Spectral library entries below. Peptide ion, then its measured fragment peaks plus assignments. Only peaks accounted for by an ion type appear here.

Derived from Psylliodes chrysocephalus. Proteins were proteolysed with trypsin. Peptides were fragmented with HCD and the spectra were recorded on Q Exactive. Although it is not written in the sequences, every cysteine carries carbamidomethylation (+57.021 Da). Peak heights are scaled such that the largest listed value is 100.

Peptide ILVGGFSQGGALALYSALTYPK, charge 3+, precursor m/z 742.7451
157.13  15 <AL-28 internal>; 185.13  15 <AL internal>; 186.09  8 <QG internal>; 187.14  7 <LT-28 internal>; 197.13  9 <LT-18 internal>; 199.18  46 <a2>; 215.14  12 <LT internal>; 226.15  11 <y2-18>
227.18  60 <b2>; 244.17  77 <y2>; 249.16  11 <LY-28 internal>; 251.10  7 <YS internal>; 277.15  7 <LY internal>; 326.24  13 <b3>; 407.23  41 <y3>; 508.28  27 <y4>
587.35  8 <b6>; 621.36  24 <y5>; 692.40  29 <y6>; 779.43  76 <y7>; 916.49  16 <b10>; 924.48  15 <y8-18>; 942.49  100 <y8>; 969.51  9 <b11-18>
987.53  65 <b11>; 1055.58  45 <y9>; 1100.61  22 <b12>; 1126.61  33 <y10>; 1153.63  6 <b13-18>; 1171.64  26 <b13>; 1239.69  10 <y11>
Estimated confidence: 0.99

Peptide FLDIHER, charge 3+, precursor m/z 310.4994
86.10  48 <immonium L/I>; 110.07  10 <immonium H>; 120.08  100 <immonium F>; 175.12  10 <y1>; 201.12  14 <LD-28 internal>; 221.11  17 <y3^2>; 229.12  6 <LD internal>; 233.17  5 <a2>
251.15  2 <IH internal>; 277.66  18 <y4^2>; 335.17  15 <y5^2>; 391.71  13 <y6^2>; 441.22  19 <y3>; 554.30  6 <y4>; 669.33  7 <y5>
Estimated confidence: 0.98